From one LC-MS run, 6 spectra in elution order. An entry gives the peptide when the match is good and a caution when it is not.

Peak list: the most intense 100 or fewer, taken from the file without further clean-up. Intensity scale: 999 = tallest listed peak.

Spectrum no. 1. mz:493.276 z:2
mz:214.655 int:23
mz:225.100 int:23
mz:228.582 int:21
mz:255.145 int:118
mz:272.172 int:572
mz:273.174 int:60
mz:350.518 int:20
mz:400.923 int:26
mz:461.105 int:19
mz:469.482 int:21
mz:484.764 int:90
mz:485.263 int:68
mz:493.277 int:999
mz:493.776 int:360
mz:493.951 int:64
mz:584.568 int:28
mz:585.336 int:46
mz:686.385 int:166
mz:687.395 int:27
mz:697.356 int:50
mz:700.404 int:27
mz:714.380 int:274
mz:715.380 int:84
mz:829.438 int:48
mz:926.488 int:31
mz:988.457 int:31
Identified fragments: 272.17 y2; 700.40 y5; 829.44 y6; 585.34 b4; 714.38 b5; 255.15 y2-NH3; 697.36 b5-NH3; 686.39 a5; 484.76 parent-NH3^2; 493.28 parent^2; 273.17 y2 13C; 485.26 parent-NH3^2 13C; 493.78 parent^2 13C; 715.38 b5 13C
Best candidate: REVK(+72.02)EPR
Chance of being right: 90%
Runners-up: none close

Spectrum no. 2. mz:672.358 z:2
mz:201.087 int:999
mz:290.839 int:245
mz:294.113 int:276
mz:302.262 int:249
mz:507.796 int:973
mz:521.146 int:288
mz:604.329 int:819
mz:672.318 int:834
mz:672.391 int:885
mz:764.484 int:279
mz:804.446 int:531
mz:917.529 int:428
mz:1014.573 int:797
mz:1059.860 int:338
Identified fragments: 604.33 y5; 804.45 y6; 917.53 y7; 1014.57 y8; 507.80 y8^2; 201.09 b2
Best candidate: AEEPLK(+72.02)TVQEK
Chance of being right: 90%
Runners-up: none close

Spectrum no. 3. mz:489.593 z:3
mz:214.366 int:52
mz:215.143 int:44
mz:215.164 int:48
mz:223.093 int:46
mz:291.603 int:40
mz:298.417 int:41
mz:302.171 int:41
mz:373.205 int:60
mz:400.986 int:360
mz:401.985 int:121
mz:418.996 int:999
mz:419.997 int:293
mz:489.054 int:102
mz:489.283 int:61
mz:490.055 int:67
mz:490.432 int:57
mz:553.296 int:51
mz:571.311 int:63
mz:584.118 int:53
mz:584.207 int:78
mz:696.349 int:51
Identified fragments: 696.35 y5; 302.17 b2; 373.21 b3; 571.31 b5; 553.30 b5-H2O
Best candidate: K(+72.02)TAPTLSPEHWK
Chance of being right: 40%
Runners-up: none close

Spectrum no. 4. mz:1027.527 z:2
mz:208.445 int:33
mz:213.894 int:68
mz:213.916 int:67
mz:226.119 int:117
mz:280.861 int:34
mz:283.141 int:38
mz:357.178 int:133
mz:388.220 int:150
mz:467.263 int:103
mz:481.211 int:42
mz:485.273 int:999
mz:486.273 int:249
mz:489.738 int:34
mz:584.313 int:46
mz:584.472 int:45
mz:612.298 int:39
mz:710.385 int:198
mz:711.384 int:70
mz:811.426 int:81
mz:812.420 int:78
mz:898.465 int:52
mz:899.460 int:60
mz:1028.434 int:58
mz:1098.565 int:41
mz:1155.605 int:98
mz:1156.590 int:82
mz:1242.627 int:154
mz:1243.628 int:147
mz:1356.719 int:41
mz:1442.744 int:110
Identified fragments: 388.22 y4; 485.27 y5; 710.39 y7; 811.43 y8; 898.47 y9; 1098.57 y10; 1155.61 y11; 1242.63 y12; 1442.74 y14; 612.30 b6; 899.46 b9; 1156.59 b11; 467.26 y5-H2O; 226.12 PQ internal; 283.14 GPQ internal; 486.27 y5 13C; 711.38 y7 13C; 1243.63 y12 13C
Best candidate: LDTGPQSLSGK(+72.02)STPQPPSGK
Chance of being right: 40%
Runners-up: none close

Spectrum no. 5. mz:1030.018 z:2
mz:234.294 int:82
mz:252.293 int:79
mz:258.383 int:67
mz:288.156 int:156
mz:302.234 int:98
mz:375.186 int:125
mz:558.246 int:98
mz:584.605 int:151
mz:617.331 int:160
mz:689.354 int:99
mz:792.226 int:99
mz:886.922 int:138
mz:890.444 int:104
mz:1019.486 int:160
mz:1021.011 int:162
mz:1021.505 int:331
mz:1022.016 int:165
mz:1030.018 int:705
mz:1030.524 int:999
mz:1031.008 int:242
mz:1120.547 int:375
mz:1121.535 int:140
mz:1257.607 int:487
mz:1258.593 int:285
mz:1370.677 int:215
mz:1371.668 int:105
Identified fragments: 617.33 y5; 890.44 y7; 1019.49 y8; 1120.55 y9; 1257.61 y10; 1370.68 y11; 288.16 b2; 375.19 b3; 689.35 b6; 558.25 b5-H2O; 1021.01 parent-H2O^2; 1021.51 parent-NH3^2
Best candidate: SK(+72.02)SNSLIHTEC(+57.02)LSQVQR
Chance of being right: 90%
Runners-up: none close

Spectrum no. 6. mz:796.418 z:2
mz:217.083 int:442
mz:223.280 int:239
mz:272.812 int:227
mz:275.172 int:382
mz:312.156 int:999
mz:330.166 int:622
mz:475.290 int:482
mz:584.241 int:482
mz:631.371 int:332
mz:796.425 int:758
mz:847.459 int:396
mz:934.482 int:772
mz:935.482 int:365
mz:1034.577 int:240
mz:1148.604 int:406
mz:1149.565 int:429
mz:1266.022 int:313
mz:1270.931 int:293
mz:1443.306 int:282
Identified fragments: 275.17 y3; 475.29 y4; 631.37 y6; 847.46 y8; 934.48 y9; 1148.60 y11; 330.17 b3; 312.16 b3-H2O; 217.08 SE internal; 935.48 y9 13C
Best candidate: LSEIDVSSEGVK(+72.02)GAK selected as M+1
Chance of being right: 40%
Runners-up: none close

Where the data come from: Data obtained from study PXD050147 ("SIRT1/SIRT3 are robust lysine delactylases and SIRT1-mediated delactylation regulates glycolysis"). Sample organism: Homo sapiens. Experimental condition: strain: HepG2; material: cells; health: hepatoblastoma; genotype: SIRT1 knockout; extract: lysine lactylation peptide enrichment (pan anti-Kla). Protease for the digest: trypsin. The fragmentation method was HCD, and the measurements were made on Q Exactive HF.